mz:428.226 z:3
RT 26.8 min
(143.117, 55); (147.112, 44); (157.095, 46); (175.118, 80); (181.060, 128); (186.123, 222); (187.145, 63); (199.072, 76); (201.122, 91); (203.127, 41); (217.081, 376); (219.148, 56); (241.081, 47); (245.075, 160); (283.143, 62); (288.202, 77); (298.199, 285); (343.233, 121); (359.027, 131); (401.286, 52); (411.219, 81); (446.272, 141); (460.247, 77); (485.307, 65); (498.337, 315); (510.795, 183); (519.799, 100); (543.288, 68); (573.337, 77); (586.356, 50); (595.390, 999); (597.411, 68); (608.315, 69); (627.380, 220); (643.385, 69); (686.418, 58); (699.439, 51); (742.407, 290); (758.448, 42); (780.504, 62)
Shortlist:
1. DEEEGKPPLLR (very strong)
Calculated mass: 1281.6565 Da
Matched intensity: 58%
Observed mass: 1281.656 Da
Identified fragments:
175.118: y1
186.123: internal GK
217.081: a2
245.075: b2
288.202: y2
298.199: y5++
401.286: y3
446.272: y8-H2O++
498.337: y4
510.795: y9-H2O++
519.799: y9++
595.390: y5
780.504: y7

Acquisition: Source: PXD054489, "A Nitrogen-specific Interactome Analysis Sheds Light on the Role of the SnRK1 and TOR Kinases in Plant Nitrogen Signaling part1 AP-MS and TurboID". Sample species: Arabidopsis thaliana. The study maps nitrogen-dependent interactomes of the SnRK1 and TOR kinase complexes in Arabidopsis PSB-D cell suspension cultures. Bait fusions were analysed by GSrhino affinity purification or TurboID proximity labeling, in triplicate, under 48 h nitrogen starvation or after 1 mM KNO3 repletion (15 min or 1 h), with wild-type or GFP-TurboID negative controls. The sample: strain: PSB-D cell culture; material: cell suspension culture cells. Proteins were cut into peptides with trypsin. The mass spectrometer used for acquisition was Q Exactive.